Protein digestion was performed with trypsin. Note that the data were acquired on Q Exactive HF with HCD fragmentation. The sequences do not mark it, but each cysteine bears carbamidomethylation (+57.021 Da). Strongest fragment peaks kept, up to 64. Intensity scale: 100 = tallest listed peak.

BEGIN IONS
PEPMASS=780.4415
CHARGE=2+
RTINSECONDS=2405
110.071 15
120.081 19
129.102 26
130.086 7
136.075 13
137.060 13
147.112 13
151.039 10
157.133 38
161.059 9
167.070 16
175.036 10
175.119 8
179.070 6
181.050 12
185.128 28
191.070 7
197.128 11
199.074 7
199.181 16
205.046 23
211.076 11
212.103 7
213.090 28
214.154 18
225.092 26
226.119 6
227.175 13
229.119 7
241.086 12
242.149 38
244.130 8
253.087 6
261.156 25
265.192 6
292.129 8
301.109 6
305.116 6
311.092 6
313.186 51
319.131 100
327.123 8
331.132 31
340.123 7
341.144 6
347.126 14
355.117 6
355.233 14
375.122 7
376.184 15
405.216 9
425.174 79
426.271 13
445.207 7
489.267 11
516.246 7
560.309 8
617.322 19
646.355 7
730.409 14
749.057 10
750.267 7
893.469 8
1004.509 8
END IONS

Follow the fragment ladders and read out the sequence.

Precursor m/z 780.4415 at 2+ works out to 1558.868 Da neutral mass.

y ions read from the C-terminal end; the starting point is water plus a proton (19.018):
y1 147.112: +128.094 = K
y2 261.156: +114.044 = N
y3 376.184: +115.028 = D
y4 489.267: +113.083 = L/I
y5 560.309: +71.042 = A
y6 617.322: +57.013 = G
y7 730.409: +113.087 = L/I
y8 893.469: +163.060 = Y
Intact peptide (MH+) less the final y ion: 666.41 = a gap (residues unknown)

b series read N-terminus first; origin at a proton (1.007):
b2 185.128: +184.121 = possibly A + L/I
b3 313.186: +128.058 = Q
b4 426.271: +113.085 = L/I

Between the cleavages of b 426.271 and y 893.469, by the precursor mass: 241.14 = possibly L/I + Q

So far the sequence reads [gap 184.121]QL[gap 241.14]YLGALDNK, with masses in place of the unread parts. Each L may be isoleucine.

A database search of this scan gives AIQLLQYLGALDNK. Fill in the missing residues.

Gap 184.121 -> AI (184.121)
Gap 241.14 -> LQ (241.143)
Its calculated mass is 1558.872 Da, and the precursor gives 1558.868.

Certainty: 0.99
Peak labels:
m/z 147.11: y1+
m/z 261.16: y2+
m/z 376.18: y3+
m/z 489.27: y4+
m/z 560.31: y5+
m/z 617.32: y6+
m/z 730.41: y7+
m/z 893.47: y8+
m/z 185.13: b2+
m/z 313.19: b3+
m/z 426.27: b4+
m/z 129.10: y1-H2O+
m/z 130.09: y1-NH3+
m/z 244.13: y2-NH3+
m/z 1004.51: y9-NH3+
m/z 157.13: a2+
m/z 242.15: internal-LGA
m/z 355.23: internal-IQL
m/z 136.08: imm Y